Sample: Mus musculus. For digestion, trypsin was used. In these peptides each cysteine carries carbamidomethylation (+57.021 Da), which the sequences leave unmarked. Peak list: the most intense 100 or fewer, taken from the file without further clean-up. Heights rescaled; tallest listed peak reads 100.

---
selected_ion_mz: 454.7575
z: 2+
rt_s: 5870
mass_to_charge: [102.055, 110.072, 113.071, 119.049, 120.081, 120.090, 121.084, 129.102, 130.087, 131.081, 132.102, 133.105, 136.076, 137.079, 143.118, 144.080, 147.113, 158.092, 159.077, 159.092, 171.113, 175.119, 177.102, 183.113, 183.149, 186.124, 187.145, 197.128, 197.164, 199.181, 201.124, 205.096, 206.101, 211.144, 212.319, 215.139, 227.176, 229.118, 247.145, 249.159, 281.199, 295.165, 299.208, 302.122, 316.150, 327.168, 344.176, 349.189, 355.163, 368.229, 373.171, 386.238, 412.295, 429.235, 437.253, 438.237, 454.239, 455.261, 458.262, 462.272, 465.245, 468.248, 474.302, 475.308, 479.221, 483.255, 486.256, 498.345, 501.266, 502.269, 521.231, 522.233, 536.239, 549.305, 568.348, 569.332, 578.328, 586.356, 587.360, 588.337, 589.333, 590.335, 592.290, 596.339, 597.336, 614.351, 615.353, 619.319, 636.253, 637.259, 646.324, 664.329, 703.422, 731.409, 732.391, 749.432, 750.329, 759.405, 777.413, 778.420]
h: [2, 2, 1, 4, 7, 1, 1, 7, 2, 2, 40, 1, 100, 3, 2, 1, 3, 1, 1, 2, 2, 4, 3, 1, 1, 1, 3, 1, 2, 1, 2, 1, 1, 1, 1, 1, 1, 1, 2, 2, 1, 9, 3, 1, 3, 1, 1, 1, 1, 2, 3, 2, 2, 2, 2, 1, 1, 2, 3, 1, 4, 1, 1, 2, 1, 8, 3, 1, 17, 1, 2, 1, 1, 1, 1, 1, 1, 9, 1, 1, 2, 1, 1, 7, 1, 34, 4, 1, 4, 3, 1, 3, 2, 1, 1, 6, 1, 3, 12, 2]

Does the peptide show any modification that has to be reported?
No modification to report.

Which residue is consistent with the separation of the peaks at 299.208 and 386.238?
Gap of 87.030 observed, consistent with residue mass 87.032 for serine (S).

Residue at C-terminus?
Leucine or isoleucine, symbol L/I.

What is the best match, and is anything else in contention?
1. KGLSDLYL | very strong

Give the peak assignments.
132.102  y1
295.165  y2
186.124  b2
299.208  b3
386.238  b4
501.266  b5
614.351  b6
777.413  b7
281.199  b3-H2O
368.229  b4-H2O
483.255  b5-H2O
596.339  b6-H2O
759.405  b7-H2O
586.356  a6
143.118  internal GL-CO
171.113  internal GL
183.113  internal LS-H2O
201.124  internal LS
229.118  internal DL
316.150  internal LSD
373.171  internal GLSD
429.235  internal LSDL
136.076  imm Y
133.105  y1 isotope
137.079  imm Y isotope
502.269  b5 isotope
587.360  a6 isotope
615.353  b6 isotope
778.420  b7 isotope

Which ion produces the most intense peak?
m/z 136.076 is identified as imm Y, representing the immonium ion of tyrosine.

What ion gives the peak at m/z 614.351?
Ion: b6. m/z: 614.351. Corresponds to the first 6 residues (KGLSDL), charge 1+.

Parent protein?
CMRF35-like molecule 8 (Cd300a, Q6SJQ0), residues 311 to 318.

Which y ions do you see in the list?
y1 and y2.